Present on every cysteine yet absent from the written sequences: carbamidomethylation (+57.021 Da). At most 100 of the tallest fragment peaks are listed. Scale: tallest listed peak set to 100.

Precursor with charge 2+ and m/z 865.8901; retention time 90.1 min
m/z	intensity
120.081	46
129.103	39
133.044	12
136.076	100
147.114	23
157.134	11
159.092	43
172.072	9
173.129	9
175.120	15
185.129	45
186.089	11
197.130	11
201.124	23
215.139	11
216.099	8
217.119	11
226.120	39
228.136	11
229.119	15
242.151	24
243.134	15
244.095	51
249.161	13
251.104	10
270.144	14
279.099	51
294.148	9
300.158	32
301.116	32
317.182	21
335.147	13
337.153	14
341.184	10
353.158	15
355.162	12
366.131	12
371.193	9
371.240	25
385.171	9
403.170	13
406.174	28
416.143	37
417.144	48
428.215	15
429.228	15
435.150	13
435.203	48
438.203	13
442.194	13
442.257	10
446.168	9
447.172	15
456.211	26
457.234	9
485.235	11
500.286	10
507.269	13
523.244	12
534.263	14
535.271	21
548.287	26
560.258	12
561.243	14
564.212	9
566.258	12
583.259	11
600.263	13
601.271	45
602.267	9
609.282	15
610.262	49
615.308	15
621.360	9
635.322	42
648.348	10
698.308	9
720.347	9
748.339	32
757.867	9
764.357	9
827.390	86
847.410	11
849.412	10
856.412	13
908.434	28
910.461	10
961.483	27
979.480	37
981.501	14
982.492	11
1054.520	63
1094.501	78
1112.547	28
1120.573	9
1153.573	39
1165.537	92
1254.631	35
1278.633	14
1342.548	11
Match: YDSSLADACISLCQK (0.90)
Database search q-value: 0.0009
Precursor neutral mass: 1729.766 Da
Peak annotations: 147.114 [y1], 435.203 [y3], 548.287 [y4], 635.322 [y5], 908.434 [y7], 979.480 [y8], 1094.501 [y9], 1165.537 [y10], 1278.633 [y11], 279.099 [b2], 366.131 [b3], 129.103 [y1-H2O], 435.150 [b4-H2O], 251.104 [a2], 300.158 [int. LAD], 371.193 [int. LADA], 133.044 [immonium C(cam)], 136.076 [immonium Y]

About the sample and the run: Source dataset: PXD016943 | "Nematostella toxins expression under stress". Sample source (organism): Nematostella vectensis. Sample conditions: material: whole polyps (3 females pooled); strain: North Carolina population; treatment: control (20 °C, normal conditions). The peptides result from digestion with trypsin. Setup: Q Exactive, HCD.